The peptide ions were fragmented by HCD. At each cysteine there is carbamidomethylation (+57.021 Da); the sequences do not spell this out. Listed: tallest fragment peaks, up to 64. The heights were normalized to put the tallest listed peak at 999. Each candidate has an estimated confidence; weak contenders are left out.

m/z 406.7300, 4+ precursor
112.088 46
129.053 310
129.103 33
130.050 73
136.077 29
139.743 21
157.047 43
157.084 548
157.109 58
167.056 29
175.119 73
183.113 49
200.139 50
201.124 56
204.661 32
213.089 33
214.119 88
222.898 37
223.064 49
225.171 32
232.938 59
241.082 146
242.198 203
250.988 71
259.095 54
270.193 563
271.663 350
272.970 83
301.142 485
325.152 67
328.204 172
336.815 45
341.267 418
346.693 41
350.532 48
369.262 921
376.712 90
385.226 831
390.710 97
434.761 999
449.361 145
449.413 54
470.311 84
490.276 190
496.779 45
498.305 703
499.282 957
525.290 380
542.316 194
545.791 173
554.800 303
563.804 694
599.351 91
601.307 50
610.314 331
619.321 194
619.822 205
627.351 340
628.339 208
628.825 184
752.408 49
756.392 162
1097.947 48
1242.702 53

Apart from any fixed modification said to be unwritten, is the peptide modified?
None to report.

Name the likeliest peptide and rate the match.
RLVEEEVNIPNRR
Estimated confidence: very high

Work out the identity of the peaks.
imm(R-NH3) (112.088), y1-H2O (157.109), y1 (175.119), internal VN (214.119), internal EE-H2O (241.082), a2 (242.198), internal EE (259.095), b2 (270.193), y4 2+ (271.663), y5 2+ (328.204), a3 (341.267), b3 (369.262), y6-NH3 2+ (376.712), y6 2+ (385.226), y7 2+ (434.761), a4 (470.311), y8-H2O 2+ (490.276), b4 (498.305), y8 2+ (499.282), y4-NH3 (525.290), y4 (542.316), y9-H2O 2+ (554.800), y9 2+ (563.804), a5 (599.351), y10-H2O 2+ (619.321), y10-H2O 2+ M+1 (619.822), b5 (627.351), b6 (756.392)

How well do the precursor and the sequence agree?
Theoretical m/z 406.7286; mass error +3.5 ppm.

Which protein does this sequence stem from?
Methionine adenosyltransferase 2 subunit beta (MAT2B, Q9NZL9), residues 18 to 30.